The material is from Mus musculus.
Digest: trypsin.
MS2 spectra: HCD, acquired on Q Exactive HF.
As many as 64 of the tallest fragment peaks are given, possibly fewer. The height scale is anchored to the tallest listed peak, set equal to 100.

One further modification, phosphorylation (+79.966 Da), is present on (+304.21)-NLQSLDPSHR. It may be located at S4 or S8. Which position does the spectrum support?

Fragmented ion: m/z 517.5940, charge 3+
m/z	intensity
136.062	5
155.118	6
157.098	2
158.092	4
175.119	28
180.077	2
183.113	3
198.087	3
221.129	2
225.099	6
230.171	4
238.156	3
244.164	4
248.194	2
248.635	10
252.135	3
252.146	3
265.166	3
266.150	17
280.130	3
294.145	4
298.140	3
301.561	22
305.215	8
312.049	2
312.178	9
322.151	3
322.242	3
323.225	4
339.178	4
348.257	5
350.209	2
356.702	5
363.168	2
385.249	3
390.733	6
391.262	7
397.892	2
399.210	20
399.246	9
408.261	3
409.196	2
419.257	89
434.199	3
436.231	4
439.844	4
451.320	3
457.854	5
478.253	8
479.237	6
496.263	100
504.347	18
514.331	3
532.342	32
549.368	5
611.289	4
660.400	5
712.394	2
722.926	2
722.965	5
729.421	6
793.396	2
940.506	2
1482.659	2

Agreement with y4²⁺ at 248.635, y3 at 399.210 and y4 at 496.263 is found for S4 but not for S8. It is on S4, making the peptide (+304.21)-NLQS(+79.97)LDPSHR.

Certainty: firm, 99%
Annotation: 158.092 is y1-NH3; 175.119 is y1; 225.099 is int SH; 248.635 is y4²⁺; 305.215 is tag ion; 312.178 is y2; 322.151 is int PSH; 391.262 is a1; 399.210 is y3; 419.257 is b1; 478.253 is y4-H2O; 479.237 is y4-NH3; 496.263 is y4; 504.347 is a2; 514.331 is b2-H2O; 532.342 is b2; 611.289 is y5; 660.400 is b3; 729.421 is b4-H3PO4; 793.396 is y7-H3PO4